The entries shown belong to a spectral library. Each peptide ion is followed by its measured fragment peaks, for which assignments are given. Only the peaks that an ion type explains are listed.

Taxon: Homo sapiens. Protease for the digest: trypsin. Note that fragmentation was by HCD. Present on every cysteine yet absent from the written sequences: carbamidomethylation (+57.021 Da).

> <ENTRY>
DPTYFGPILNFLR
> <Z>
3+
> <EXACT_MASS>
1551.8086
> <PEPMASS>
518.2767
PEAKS
120.081 [18.7] imm. F; 136.076 [7.8] imm. Y; 155.081 [2.8] internal-GP; 158.092 [6.3] y1-NH3; 175.119 [38.3] y1; 181.097 [6.4] internal-PT-H2O;
183.149 [16.0] internal-PI-CO; 185.092 [4.8] a2; 195.076 [2.9] b2-H2O; 199.107 [3.8] internal-PT; 211.144 [2.7] internal-PI; 213.087 [3.3] b2;
228.134 [9.5] internal-LN; 233.164 [4.5] internal-FL-CO; 234.123 [8.8] internal-NF-CO; 237.123 [5.9] internal-TY-CO; 261.159 [2.8] internal-FL; 262.118 [7.0] internal-NF;
265.118 [3.0] internal-TY; 271.176 [9.7] y2-NH3; 283.143 [6.3] internal-YF-CO; 288.202 [18.8] y2; 296.124 [15.9] b3-H2O; 311.138 [4.4] internal-YF;
314.133 [6.6] b3; 344.160 [7.8] internal-PTY-H2O; 362.171 [5.6] internal-PTY; 375.202 [10.7] internal-LNF; 418.243 [6.2] y3-NH3; 435.271 [33.1] y3;
459.186 [10.5] b4-H2O; 477.198 [5.8] b4; 509.239 [4.5] internal-PTYF; 532.287 [26.8] y4-NH3; 549.314 [100.0] y4; 624.265 [7.2] b5;
645.371 [12.5] y5-NH3; 662.397 [76.0] y5; 663.278 [11.5] b6-H2O; 681.286 [67.4] b6; 775.482 [10.1] y6; 778.341 [3.6] b7;
891.422 [6.5] b8
END
Estimated confidence: 99%

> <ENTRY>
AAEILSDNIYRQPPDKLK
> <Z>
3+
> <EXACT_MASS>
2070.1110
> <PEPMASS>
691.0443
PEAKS
102.055 [20.7] imm. E; 115.087 [55.0] a2; 129.102 [14.4] y1-H2O; 130.086 [3.7] y1-NH3; 143.081 [100.0] b2; 147.112 [7.3] y1;
173.092 [4.1] internal-AE-CO; 199.180 [5.1] internal-IL-CO; 201.087 [12.7] internal-AE; 201.123 [2.2] internal-LS; 215.139 [21.5] internal-EI-CO; 225.123 [2.4] internal-EI-H2O;
227.175 [3.5] internal-IL; 242.186 [2.4] y2-H2O; 243.133 [11.0] internal-EI; 244.128 [5.7] a3; 260.196 [8.4] y2; 272.123 [96.6] b3;
314.170 [7.3] internal-AEI; 317.108 [2.3] internal-SDN; 357.212 [14.1] a4; 385.207 [24.5] b4; 388.291 [14.3] y3; 427.254 [2.5] internal-AEIL;
438.234 [8.6] internal-PPDK; 470.296 [4.1] a5; 491.295 [2.8] y8^2; 498.291 [3.4] b5; 572.825 [5.6] y9^2; 600.370 [3.4] y5;
677.880 [2.5] y11-NH3^2; 686.390 [17.2] y11^2; 697.423 [12.6] y6; 743.903 [15.3] y12^2; 778.411 [4.6] y13-H2O^2; 778.910 [7.7] y13-NH3^2;
787.418 [83.9] y13^2; 834.955 [7.4] y14-H2O^2; 835.453 [9.7] y14-NH3^2; 843.960 [97.1] y14^2; 891.500 [2.6] y15-H2O^2; 891.991 [5.2] y15-NH3^2;
900.502 [39.6] y15^2; 956.018 [5.5] y16-H2O^2; 956.519 [7.3] y16-H2O^2 M+1; 965.024 [24.1] y16^2; 1000.542 [2.8] y17^2; 1144.645 [2.5] y9
END
Estimated confidence: 99%